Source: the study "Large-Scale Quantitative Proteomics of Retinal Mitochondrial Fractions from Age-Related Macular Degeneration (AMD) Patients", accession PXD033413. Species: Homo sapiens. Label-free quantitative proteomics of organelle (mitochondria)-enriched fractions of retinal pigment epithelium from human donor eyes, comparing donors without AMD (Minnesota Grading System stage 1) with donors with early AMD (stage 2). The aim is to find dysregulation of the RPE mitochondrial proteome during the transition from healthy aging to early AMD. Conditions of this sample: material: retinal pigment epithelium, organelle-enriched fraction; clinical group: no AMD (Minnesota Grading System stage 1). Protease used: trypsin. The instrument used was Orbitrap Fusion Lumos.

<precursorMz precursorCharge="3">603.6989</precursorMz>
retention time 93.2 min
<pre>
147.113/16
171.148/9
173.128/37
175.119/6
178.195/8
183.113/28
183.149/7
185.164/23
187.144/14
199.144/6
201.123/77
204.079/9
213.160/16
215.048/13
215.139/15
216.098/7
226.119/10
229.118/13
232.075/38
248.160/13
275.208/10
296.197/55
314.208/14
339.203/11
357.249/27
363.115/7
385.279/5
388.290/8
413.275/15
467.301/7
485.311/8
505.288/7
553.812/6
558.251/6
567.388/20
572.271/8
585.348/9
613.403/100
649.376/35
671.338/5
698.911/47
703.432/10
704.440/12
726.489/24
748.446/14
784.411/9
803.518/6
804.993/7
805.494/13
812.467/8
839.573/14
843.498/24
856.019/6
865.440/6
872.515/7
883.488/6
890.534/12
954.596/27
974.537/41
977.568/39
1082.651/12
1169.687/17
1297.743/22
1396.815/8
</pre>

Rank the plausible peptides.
{"VTLVVGASQDIIPQLKK": 0.99}

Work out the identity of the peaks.
m/z 147.113: y(1)+ +K
m/z 275.208: y(2)+ +K
m/z 388.290: y(3)+ +L
m/z 613.403: y(5)+ +PQ
m/z 726.489: y(6)+ +I
m/z 839.573: y(7)+ +I
m/z 954.596: y(8)+ +D
m/z 1082.651: y(9)+ +Q
m/z 1169.687: y(10)+ +S
m/z 585.348: y(10)++
m/z 1297.743: y(12)+ +GA
m/z 649.376: y(12)++
m/z 1396.815: y(13)+ +V
m/z 698.911: y(13)++
m/z 748.446: y(14)++ +V
m/z 804.993: y(15)++ +L
m/z 201.123: b(2)+ +VT
m/z 314.208: b(3)+ +L
m/z 413.275: b(4)+ +V
m/z 183.113: b(2)-H2O+
m/z 296.197: b(3)-H2O+
m/z 173.128: a(2)+
m/z 385.279: a(4)+
m/z 171.148: internal VV-CO
m/z 185.164: internal LV-CO
m/z 187.144: internal TL-CO
m/z 199.144: internal VV
m/z 213.160: internal LV
m/z 215.139: internal TL
m/z 216.098: internal SQ
m/z 226.119: internal PQ
m/z 229.118: internal DI
m/z 339.203: internal IPQ
m/z 467.301: internal PQLK
m/z 805.494: y(15)++ 13C

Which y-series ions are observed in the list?
y1, y2, y3, y5, y6, y7, y8, y9, y10, y12, y13, y14 and y15.

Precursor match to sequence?
A theoretical m/z of 603.6997 puts the error at -1.3 ppm.